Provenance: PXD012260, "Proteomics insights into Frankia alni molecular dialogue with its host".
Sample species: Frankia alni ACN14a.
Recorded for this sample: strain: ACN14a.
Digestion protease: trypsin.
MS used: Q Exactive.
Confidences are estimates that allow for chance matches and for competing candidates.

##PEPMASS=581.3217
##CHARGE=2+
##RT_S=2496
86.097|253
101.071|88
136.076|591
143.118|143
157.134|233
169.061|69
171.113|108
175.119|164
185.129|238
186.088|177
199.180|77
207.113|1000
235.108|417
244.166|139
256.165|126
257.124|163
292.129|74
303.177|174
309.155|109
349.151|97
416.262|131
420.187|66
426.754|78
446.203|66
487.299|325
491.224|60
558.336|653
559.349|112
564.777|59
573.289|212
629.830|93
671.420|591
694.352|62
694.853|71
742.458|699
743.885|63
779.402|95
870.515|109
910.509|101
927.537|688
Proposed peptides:
#1 AYGQALAALGAR (99%)
Modified residues: none | Molecular formula: C51H84N16O15 | Monoisotopic mass: 1160.6302 Da | Error: -1.2 ppm | Matched intensity: 85% | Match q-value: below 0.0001 | Protein match: Transketolase (TK) (tktB, Q0RP63) | Residues: 280-291 | Neutral mass: 1160.629 Da
Explained peaks:
ion	m/z
immonium L/I	86.097
immonium Q	101.071
immonium Y	136.076
internal-LG-CO	143.118
internal-AL-CO	157.134
internal-LG	171.113
y1	175.119
internal-AL	185.129
internal-GQ	186.088
a2	207.113
b2	235.108
internal-ALA	256.165
internal-GQA	257.124
b3	292.129
y3	303.177
internal-YGQ	349.151
y4	416.262
b4	420.187
y5	487.299
b5	491.224
y6	558.336
y7	671.420
y8	742.458
y9	870.515
y10-NH3	910.509
y10	927.537